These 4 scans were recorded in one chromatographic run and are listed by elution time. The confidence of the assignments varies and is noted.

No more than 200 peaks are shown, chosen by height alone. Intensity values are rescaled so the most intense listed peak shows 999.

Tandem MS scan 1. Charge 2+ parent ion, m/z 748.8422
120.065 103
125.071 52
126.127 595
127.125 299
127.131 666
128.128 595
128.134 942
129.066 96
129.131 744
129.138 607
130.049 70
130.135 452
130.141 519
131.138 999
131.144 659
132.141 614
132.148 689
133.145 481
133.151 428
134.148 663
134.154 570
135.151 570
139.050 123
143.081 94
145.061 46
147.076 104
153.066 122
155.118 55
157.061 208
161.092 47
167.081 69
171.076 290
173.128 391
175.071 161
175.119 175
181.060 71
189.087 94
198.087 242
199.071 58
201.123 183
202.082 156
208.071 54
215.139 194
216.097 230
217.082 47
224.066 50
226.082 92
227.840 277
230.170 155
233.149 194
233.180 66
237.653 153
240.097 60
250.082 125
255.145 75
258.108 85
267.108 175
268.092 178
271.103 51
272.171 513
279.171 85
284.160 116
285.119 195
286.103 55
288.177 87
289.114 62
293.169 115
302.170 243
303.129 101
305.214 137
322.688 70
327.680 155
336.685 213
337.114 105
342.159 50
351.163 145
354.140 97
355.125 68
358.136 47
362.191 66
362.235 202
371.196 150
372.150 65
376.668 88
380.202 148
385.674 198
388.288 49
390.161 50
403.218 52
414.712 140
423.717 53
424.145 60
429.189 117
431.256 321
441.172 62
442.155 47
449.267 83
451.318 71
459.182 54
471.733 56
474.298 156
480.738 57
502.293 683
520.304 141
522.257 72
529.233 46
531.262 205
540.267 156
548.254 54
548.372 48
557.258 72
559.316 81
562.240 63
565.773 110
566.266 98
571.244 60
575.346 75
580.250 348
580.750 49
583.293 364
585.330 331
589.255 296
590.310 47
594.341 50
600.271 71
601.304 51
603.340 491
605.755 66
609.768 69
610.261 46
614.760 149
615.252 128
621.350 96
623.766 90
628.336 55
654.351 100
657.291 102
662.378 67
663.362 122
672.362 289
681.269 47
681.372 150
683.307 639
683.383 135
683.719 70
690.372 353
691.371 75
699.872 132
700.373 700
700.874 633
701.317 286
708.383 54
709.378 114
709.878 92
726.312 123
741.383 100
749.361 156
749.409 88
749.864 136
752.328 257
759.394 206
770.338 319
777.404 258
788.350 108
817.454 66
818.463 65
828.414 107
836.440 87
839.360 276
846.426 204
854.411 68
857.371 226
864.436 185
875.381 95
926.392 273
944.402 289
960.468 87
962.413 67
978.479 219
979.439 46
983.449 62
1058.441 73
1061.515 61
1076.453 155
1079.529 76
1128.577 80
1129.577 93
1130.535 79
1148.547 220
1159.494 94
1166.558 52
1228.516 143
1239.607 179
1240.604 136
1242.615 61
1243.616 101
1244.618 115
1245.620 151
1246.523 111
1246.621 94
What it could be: {"(tmtpro)-GS(ph)ATSSSNTSLT": 0.99}
PTMs: a TMTpro tag on the N-terminus and phosphorylation on S2; Calculated monoisotopic mass: 1495.6728 Da; Taxon: Homo sapiens; Order not fixed by the main ion series: T9-S10
Peaks accounted for:
- 120.065: y1
- 126.127: reporter ion
- 127.125: reporter ion
- 127.131: reporter ion
- 128.128: reporter ion
- 128.134: reporter ion
- 129.131: reporter ion
- 129.138: reporter ion
- 130.135: reporter ion
- 130.141: reporter ion
- 131.138: reporter ion
- 131.144: reporter ion
- 132.141: reporter ion
- 132.148: reporter ion
- 133.145: reporter ion
- 133.151: reporter ion
- 134.148: reporter ion
- 134.154: reporter ion
- 135.151: reporter ion
- 215.139: y2-18
- 233.149: y2
- 271.103: int. SSN-18
- 285.119: int. SNT-18
- 289.114: int. SSN
- 302.170: y3-18
- 303.129: int. SNT
- 305.214: tag ion
- 362.235: b1
- 390.161: int. SSNT
- 403.218: y4-18
- 431.256: b2-98
- 502.293: b3-98
- 529.233: b2
- 600.271: b3
- 603.340: b4-98
- 683.307: b4-18
- 690.372: b5-98
- 691.371: b5-98 iso1
- 701.317: b4
- 770.338: b5-18
- 777.404: b6-98
- 788.350: b5
- 857.371: b6-18
- 864.436: b7-98
- 875.381: b6
- 944.402: b7-18
- 962.413: b7
- 978.479: b8-98
- 1058.441: b8-18
- 1076.453: b8
- 1079.529: b9-98
- 1159.494: b9-18
- 1166.558: b10-98
- 1246.523: b10-18

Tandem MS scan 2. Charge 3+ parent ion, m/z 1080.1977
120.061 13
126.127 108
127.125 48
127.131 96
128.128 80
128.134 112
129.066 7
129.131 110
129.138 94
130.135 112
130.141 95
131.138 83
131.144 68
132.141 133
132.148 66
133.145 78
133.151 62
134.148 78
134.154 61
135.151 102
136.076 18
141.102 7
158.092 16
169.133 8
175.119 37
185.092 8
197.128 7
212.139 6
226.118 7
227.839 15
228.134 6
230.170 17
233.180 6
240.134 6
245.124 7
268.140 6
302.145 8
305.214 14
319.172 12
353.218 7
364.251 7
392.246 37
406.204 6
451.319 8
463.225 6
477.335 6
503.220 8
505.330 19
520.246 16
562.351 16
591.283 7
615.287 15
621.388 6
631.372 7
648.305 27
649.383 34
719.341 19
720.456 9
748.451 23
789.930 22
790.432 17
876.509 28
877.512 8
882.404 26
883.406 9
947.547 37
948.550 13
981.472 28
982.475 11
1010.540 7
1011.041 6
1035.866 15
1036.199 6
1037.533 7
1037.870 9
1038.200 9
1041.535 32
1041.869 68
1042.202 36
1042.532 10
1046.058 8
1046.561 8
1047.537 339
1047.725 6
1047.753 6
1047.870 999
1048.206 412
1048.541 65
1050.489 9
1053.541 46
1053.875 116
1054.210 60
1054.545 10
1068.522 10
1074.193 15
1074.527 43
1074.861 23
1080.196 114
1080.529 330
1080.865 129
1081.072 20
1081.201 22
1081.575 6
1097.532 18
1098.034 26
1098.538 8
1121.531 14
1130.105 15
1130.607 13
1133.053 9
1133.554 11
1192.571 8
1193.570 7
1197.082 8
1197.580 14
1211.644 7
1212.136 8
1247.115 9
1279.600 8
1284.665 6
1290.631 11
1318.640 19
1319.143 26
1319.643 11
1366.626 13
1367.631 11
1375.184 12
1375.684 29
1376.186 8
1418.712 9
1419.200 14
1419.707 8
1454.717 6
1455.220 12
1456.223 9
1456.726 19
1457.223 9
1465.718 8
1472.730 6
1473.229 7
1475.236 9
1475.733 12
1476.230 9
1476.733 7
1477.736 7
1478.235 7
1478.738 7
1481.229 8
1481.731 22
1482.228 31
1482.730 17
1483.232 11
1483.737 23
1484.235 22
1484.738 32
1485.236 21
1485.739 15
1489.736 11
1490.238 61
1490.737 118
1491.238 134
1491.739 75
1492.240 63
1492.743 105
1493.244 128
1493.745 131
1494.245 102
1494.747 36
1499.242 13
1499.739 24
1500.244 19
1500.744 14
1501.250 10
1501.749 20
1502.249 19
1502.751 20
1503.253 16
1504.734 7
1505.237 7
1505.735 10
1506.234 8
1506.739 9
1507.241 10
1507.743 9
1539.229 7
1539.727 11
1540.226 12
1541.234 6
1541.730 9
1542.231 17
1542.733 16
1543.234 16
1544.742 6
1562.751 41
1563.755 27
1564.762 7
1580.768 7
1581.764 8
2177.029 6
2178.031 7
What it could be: {"(tmtpro)-SLGSVQAPSYGARPVSS(ph)AASVYAGAGGSGSR": 0.35, "(tmtpro)-SLGSVQAPSYGARPVSSAAS(ph)VYAGAGGSGSR": 0.35, "(tmtpro)-SLGSVQAPSYGARPVS(ph)SAASVYAGAGGSGSR": 0.25}
Positional isomers that this scan does not fully resolve.
Taxon: Homo sapiens
Peaks accounted for (top candidate):
- 126.127: reporter ion
- 127.125: reporter ion
- 127.131: reporter ion
- 128.128: reporter ion
- 128.134: reporter ion
- 129.131: reporter ion
- 129.138: reporter ion
- 130.135: reporter ion
- 130.141: reporter ion
- 131.138: reporter ion
- 131.144: reporter ion
- 132.141: reporter ion
- 132.148: reporter ion
- 133.145: reporter ion
- 133.151: reporter ion
- 134.148: reporter ion
- 134.154: reporter ion
- 135.151: reporter ion
- 136.076: imm(Y)
- 158.092: y1-17
- 175.119: y1
- 245.124: y2-17
- 302.145: y3-17
- 305.214: tag ion
- 319.172: y3
- 364.251: a1
- 392.246: b1
- 406.204: y4
- 463.225: y5
- 477.335: a2
- 503.220: y6-17
- 505.330: b2
- 520.246: y6
- 562.351: b3
- 591.283: y7
- 621.388: a4
- 631.372: b4-18
- 648.305: y8
- 649.383: b4
- 719.341: y9
- 720.456: a5
- 748.451: b5
- 789.930: b13^2
- 790.432: b13^2 iso1
- 876.509: b6
- 877.512: b6 iso1
- 882.404: y10
- 883.406: y10 iso1
- 947.547: b7
- 948.550: b7 iso1
- 981.472: y11
- 982.475: y11 iso1
- 1047.537: prec-98^3
- 1047.870: prec-98^3 iso1
- 1048.206: prec-98^3 iso2
- 1048.541: prec-98^3 iso3
- 1050.489: y12-18
- 1074.193: prec-18^3
- 1074.527: prec-17^3
- 1074.861: prec-17^3 iso1
- 1080.196: prec^3
- 1080.529: prec^3 iso1
- 1080.865: prec^3 iso2
- 1081.201: prec^3 iso3
- 1097.532: y24-98^2
- 1098.034: y24-98^2 iso1
- 1098.538: y24-98^2 iso2
- 1121.531: y13-18
- 1130.105: b21-98^2
- 1130.607: b21-98^2 iso1
- 1133.053: y25-98^2
- 1133.554: y25-98^2 iso1
- 1192.571: y14-18
- 1193.570: y14-18 iso1
- 1197.082: y26-98^2
- 1197.580: y26-98^2 iso1
- 1211.644: b22-98^2
- 1212.136: b22-98^2 iso1
- 1279.600: y15-98
- 1318.640: y29-98^2
- 1319.143: y29-98^2 iso1
- 1319.643: y29-98^2 iso2
- 1366.626: y16-98
- 1367.631: y16-98 iso1
- 1375.184: y30-98^2
- 1375.684: y30-98^2 iso1
- 1376.186: y30-98^2 iso2
- 1483.737: b30-98^2
- 1484.235: b30-98^2 iso1
- 1484.738: b30-98^2 iso2
- 1485.236: b30-98^2 iso3
- 1562.751: y18-98
- 1563.755: y18-98 iso1
- 1564.762: y18-98 iso2

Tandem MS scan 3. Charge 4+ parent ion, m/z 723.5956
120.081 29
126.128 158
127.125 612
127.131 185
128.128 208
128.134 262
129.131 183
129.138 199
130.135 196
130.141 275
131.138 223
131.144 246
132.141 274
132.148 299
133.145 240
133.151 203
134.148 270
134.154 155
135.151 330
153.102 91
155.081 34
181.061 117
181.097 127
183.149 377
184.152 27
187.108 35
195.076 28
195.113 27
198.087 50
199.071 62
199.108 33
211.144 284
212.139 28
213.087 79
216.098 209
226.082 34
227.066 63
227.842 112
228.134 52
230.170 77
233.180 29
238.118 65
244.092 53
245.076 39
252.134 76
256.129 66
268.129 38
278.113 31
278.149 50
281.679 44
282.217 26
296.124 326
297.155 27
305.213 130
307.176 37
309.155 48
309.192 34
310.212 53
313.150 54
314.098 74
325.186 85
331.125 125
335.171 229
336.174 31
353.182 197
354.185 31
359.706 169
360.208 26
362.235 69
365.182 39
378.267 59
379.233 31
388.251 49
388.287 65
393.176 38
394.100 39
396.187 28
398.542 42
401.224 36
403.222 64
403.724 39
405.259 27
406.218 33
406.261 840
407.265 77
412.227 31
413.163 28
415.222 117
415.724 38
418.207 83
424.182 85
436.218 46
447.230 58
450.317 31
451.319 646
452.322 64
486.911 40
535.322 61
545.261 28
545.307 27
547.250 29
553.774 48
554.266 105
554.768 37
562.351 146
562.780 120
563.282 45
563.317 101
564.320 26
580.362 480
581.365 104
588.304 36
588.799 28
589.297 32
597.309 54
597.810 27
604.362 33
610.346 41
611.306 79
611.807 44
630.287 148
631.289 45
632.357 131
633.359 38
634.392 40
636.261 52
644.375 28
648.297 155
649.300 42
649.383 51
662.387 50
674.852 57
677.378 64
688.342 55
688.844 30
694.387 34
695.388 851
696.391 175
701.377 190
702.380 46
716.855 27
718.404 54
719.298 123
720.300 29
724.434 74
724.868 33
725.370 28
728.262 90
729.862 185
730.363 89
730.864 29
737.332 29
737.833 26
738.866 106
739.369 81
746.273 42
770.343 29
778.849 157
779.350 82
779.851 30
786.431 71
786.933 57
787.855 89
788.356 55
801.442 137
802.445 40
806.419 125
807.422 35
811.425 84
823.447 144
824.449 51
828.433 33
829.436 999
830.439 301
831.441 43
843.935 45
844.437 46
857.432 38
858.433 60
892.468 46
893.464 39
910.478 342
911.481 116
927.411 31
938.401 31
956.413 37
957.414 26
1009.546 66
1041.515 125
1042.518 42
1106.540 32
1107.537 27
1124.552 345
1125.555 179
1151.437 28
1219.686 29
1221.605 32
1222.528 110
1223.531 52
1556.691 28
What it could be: {"(tmtpro)-TPES(ph)QPDT(ph)PPGTPLVSQDEK(tmtpro)": 0.95}
PTMs: a TMTpro tag on the N-terminus, phosphorylation on S4, phosphorylation on T8 and a TMTpro tag on K20; Calculated monoisotopic mass: 2890.3536 Da; Taxon: Homo sapiens; Order not fixed by the main ion series: P2-E3, S4-Q5, P6-T8, P9-T12, P13-L14
Peaks accounted for:
- 126.128: reporter ion
- 127.125: reporter ion
- 127.131: reporter ion
- 128.128: reporter ion
- 128.134: reporter ion
- 129.131: reporter ion
- 129.138: reporter ion
- 130.135: reporter ion
- 130.141: reporter ion
- 131.138: reporter ion
- 131.144: reporter ion
- 132.141: reporter ion
- 132.148: reporter ion
- 133.145: reporter ion
- 133.151: reporter ion
- 134.148: reporter ion
- 134.154: reporter ion
- 135.151: reporter ion
- 155.081: int. PG
- 181.097: int. TP-18
- 183.149: int. PL-28
- 184.152: int. PL-28 iso1
- 187.108: int. VS
- 195.113: int. PP
- 198.087: int. SQ-18
- 199.108: int. TP
- 211.144: int. PL
- 213.087: int. PD
- 216.098: int. SQ
- 227.066: int. DE-18
- 238.118: int. PGT-18
- 244.092: int. QD
- 245.076: int. DE
- 252.134: int. PPG
- 256.129: int. PGT
- 281.679: y2-18^2
- 305.213: tag ion
- 310.212: int. PLV
- 331.125: int. SQD
- 353.182: int. PPGT
- 354.185: int. PPGT iso1
- 378.267: a1
- 394.100: int. PES(ph)
- 403.222: y4-18^2
- 403.724: y4-18^2 iso1
- 406.261: b1
- 407.265: b1 iso1
- 412.227: y4^2
- 447.230: y5-17^2
- 451.319: y1
- 452.322: y1 iso1
- 562.351: y2-18
- 563.317: int. PPGTPL
- 564.320: int. PPGTPL iso1
- 580.362: y2
- 581.365: y2 iso1
- 604.362: a3
- 610.346: y8^2
- 632.357: b3
- 633.359: b3 iso1
- 677.378: y3-18
- 695.388: y3
- 696.391: y3 iso1
- 701.377: b4-98
- 702.380: b4-98 iso1
- 786.431: y12^2
- 786.933: y12^2 iso1
- 806.419: y4-17
- 807.422: y4-17 iso1
- 823.447: y4
- 824.449: y4 iso1
- 829.436: b5-98
- 830.439: b5-98 iso1
- 831.441: b5-98 iso2
- 892.468: y5-18
- 893.464: y5-18 iso1
- 910.478: y5
- 911.481: y5 iso1
- 927.411: b5
- 1009.546: y6
- 1041.515: b7-98
- 1042.518: b7-98 iso1
- 1219.686: y8
- 1222.528: b8-98
- 1223.531: b8-98 iso1

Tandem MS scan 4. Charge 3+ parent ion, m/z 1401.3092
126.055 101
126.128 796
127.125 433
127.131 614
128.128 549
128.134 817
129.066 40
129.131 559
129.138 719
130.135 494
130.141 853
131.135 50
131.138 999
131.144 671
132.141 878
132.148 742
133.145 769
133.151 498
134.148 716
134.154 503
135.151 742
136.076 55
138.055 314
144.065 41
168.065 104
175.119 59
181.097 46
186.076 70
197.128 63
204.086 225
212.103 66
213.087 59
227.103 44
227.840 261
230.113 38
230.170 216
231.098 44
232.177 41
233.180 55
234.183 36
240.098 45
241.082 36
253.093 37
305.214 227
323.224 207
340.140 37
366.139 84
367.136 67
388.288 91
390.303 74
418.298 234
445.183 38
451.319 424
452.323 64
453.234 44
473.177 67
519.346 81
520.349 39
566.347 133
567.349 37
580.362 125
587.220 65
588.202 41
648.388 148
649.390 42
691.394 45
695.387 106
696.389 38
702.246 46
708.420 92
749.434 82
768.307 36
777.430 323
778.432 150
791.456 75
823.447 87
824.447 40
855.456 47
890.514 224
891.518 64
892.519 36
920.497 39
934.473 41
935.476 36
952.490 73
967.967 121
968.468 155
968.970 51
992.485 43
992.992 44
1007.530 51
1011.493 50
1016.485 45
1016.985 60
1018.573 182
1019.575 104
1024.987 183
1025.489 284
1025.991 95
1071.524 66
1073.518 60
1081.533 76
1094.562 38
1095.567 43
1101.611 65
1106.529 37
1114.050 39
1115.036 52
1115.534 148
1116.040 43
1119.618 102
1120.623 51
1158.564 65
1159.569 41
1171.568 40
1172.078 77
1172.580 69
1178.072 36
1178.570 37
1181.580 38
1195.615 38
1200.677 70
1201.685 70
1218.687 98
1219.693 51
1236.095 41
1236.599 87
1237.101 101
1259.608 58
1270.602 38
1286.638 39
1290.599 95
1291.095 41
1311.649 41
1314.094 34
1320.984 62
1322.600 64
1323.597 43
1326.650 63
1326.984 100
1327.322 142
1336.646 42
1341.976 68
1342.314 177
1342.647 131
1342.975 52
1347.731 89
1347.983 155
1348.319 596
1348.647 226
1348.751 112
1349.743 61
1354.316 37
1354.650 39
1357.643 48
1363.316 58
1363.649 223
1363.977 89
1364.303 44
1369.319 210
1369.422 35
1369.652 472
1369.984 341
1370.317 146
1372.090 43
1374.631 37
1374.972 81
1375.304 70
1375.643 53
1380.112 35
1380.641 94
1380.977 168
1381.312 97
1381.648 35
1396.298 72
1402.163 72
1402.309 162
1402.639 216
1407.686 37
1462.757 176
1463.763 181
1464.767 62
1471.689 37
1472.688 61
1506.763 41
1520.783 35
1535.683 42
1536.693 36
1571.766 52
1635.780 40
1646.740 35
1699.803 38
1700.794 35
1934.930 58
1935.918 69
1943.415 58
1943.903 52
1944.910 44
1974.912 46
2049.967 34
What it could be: {"(tmtpro)-LTEELQTVENGYHDNPT(ph)LEVM(ox)ETSSEM(ox)QEK(tmtpro)": 0.65, "(tmtpro)-LTEELQTVENGY(ph)HDNPTLEVM(ox)ETSSEM(ox)QEK(tmtpro)": 0.35}
Positional isomers that this scan does not fully resolve.
Taxon: Homo sapiens
Peaks accounted for (top candidate):
- 126.128: reporter ion
- 127.125: reporter ion
- 127.131: reporter ion
- 128.128: reporter ion
- 128.134: reporter ion
- 129.131: reporter ion
- 129.138: reporter ion
- 130.135: reporter ion
- 130.141: reporter ion
- 131.135: reporter ion
- 131.138: reporter ion
- 131.144: reporter ion
- 132.141: reporter ion
- 132.148: reporter ion
- 133.145: reporter ion
- 133.151: reporter ion
- 134.148: reporter ion
- 134.154: reporter ion
- 135.151: reporter ion
- 136.076: imm(Y)
- 305.214: tag ion
- 367.136: int. HDN
- 390.303: a1
- 418.298: b1
- 451.319: y1
- 452.323: y1 iso1
- 473.177: int. GYHD
- 519.346: b2
- 520.349: b2 iso1
- 580.362: y2
- 648.388: b3
- 649.390: b3 iso1
- 691.394: y3-17
- 708.420: y3
- 749.434: a4
- 777.430: b4
- 778.432: b4 iso1
- 791.456: y4-64
- 855.456: y4
- 890.514: b5
- 891.518: b5 iso1
- 892.519: b5 iso2
- 920.497: y5-64
- 1007.530: y6-64
- 1018.573: b6
- 1019.575: b6 iso1
- 1071.524: y6
- 1094.562: y7-64
- 1095.567: y7-64 iso1
- 1101.611: b7-18
- 1119.618: b7
- 1120.623: b7 iso1
- 1158.564: y7
- 1159.569: y7 iso1
- 1195.615: y8-64
- 1200.677: b8-18
- 1201.685: b8-18 iso1
- 1218.687: b8
- 1219.693: b8 iso1
- 1259.608: y8
- 1347.731: b9
- 1471.689: y10-64
- 1472.688: y10-64 iso1
- 1535.683: y10
- 1536.693: y10 iso1
- 1699.803: y12-64
- 1700.794: y12-64 iso1

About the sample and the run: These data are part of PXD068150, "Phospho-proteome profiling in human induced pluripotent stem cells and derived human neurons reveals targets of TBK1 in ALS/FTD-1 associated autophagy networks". Sample: Homo sapiens. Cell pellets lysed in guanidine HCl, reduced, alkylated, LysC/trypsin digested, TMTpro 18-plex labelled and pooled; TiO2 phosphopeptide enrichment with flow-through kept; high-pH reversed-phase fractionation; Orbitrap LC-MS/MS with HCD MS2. Conditions of this sample: method: TMTpro 18-plex, Orbitrap HCD MS2. Enzymatic digestion was performed using trypsin. Fragmentation type: HCD.